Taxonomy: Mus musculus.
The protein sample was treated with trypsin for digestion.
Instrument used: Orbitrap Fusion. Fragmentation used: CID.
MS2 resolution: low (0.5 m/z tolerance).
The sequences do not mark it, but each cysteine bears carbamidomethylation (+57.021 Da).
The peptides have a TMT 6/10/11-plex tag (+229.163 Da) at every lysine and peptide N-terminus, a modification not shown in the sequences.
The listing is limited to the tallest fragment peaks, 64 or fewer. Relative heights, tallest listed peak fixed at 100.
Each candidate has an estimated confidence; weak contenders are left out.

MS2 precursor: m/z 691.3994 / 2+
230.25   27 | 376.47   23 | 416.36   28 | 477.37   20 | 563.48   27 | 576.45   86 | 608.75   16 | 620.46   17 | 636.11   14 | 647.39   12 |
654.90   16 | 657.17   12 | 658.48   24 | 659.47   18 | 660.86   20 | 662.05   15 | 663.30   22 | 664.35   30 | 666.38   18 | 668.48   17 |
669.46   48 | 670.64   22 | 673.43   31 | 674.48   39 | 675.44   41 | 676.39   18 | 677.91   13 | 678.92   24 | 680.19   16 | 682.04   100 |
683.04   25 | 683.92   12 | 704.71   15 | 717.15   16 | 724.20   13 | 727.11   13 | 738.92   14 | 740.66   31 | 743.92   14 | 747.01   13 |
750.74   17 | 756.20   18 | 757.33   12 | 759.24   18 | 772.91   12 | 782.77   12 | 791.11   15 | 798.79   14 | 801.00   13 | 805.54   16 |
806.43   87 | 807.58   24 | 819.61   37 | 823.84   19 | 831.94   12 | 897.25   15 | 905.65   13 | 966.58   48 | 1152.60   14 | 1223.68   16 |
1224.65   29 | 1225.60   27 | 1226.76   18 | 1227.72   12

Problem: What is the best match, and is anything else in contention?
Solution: DAM(+15.99)RSVTK - probable, 90%

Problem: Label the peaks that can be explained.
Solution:
ion	m/z
y1	376.47
b2	416.36
y2	477.37
y3	576.45
precursor-18^2+	682.04
b5	806.43
b5 isotope	807.58
y5	819.61
b6	905.65
y6	966.58